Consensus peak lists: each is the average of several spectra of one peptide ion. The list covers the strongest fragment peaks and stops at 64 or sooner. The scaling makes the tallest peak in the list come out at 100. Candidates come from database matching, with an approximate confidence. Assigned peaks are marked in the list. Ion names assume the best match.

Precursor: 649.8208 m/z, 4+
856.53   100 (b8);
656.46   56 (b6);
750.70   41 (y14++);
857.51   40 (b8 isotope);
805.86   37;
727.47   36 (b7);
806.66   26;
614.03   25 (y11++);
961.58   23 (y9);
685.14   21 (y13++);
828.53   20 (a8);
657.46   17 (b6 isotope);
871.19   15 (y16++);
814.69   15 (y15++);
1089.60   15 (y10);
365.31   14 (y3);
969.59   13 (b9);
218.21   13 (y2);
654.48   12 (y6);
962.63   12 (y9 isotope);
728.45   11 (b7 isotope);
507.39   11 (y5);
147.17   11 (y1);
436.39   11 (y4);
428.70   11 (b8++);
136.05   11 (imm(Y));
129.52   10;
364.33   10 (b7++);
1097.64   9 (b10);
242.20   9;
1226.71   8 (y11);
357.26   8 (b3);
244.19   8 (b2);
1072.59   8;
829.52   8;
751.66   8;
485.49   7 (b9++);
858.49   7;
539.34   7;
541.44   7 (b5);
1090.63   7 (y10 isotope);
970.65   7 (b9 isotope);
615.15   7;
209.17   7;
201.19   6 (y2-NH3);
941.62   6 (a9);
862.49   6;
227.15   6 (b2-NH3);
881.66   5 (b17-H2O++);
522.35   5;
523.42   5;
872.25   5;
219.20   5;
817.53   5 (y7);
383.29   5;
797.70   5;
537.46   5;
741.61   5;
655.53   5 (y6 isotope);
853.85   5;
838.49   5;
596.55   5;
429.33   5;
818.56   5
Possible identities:
1. SRLPSDAELQMAAHQGSYFAAFAK (99%)
Formula: C115H174N32O35S
Cleavages seen: 19 of 23
Order not shown by the fragments: S1-R2, P4-S5, G16-S17

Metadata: The origin of the sample is Zea mays. Fragmentation used: HCD. The fragment scans are low resolution (about ±0.5 m/z).